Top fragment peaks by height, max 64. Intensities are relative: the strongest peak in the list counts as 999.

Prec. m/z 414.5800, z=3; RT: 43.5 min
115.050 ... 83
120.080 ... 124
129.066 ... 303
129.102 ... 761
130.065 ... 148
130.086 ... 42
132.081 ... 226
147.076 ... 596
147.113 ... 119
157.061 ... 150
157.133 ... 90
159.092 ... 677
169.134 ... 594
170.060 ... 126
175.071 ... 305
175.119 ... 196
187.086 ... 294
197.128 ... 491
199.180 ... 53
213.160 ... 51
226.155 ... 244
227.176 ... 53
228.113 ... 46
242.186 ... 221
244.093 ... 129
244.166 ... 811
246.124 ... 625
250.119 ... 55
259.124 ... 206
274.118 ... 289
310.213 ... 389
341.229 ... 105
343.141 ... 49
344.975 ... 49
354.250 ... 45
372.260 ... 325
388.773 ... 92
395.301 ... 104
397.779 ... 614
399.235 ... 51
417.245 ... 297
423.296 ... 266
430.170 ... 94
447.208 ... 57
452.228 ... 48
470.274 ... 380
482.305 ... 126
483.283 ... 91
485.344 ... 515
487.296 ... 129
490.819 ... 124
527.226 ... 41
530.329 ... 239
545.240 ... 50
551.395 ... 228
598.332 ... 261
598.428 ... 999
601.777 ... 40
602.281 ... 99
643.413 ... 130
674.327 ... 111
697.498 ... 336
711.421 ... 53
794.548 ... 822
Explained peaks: y1 = 147.113, y2 = 244.166, y3 = 372.260, y4 = 485.344, y5 = 598.428, y6 = 697.498, y7 = 794.548, y7^2 = 397.779, y8^2 = 490.819, b2 = 175.071, b5 = 545.240, y1-18 = 129.102, y1-17 = 130.086, y2-18 = 226.155, y3-18 = 354.250, y8-17^2 = 482.305, b2-18 = 157.061, b3-18 = 244.093, b4-18 = 430.170, b5-18 = 527.226, a2 = 147.076, internal-PV-28 = 169.134, internal-PV = 197.128, internal-IL-28 = 199.180, internal-VI = 213.160, internal-IL = 227.176, internal-LK = 242.186, internal-SW-28 = 246.124, internal-SW = 274.118, internal-PVI = 310.213, internal-PVIL = 423.296, internal-PVILK = 551.395, imm. W = 159.092
Suggested sequence: SSSWPVILKPK
How sure: almost certain
Mods: none
Chemical formula: C59H96N14O15
Mass error: +0.2 ppm
Explained intensity: 72%
Bond coverage: 9 of 10
Source protein: Signal-transducing adaptor protein 2 (STAP2, Q9UGK3)
Protein positions: 329-339
Neutral mass: 1240.718 Da
Order not shown by the fragments: none

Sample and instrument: Sample: Homo sapiens. Peptide fragmentation: HCD.